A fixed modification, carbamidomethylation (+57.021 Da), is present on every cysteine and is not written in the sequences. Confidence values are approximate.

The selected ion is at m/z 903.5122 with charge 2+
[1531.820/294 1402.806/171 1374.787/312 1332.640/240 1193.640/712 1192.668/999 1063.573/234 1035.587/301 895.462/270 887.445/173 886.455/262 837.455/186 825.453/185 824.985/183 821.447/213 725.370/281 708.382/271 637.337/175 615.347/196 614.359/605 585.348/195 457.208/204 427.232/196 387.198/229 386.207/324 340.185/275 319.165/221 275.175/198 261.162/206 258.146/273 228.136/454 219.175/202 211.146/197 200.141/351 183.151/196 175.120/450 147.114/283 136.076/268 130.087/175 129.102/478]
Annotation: y1 (147.114) | y2 (275.175) | y5 (614.359) | y14^2+ (824.985) | b3 (427.232) | b7 (837.455) | b10 (1192.668) | b12 (1402.806) | y1-H2O (129.102) | y1-NH3 (130.087) | y2-NH3 (258.146) | y3-H2O (386.207) | b14-H2O^2+ (821.447)
Matches:
  [Formyl]-EIRPALELLEPIEQK: moderate, 70%
Precursor neutral mass: 1805.010 Da

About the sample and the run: Sample origin: Homo sapiens. Sample details: material: kidney biopsy, formalin-fixed paraffin-embedded; clinical group: focal segmental glomerulosclerosis (children). The digesting enzyme was trypsin. Recorded with HCD fragmentation (instrument: Q Exactive HF).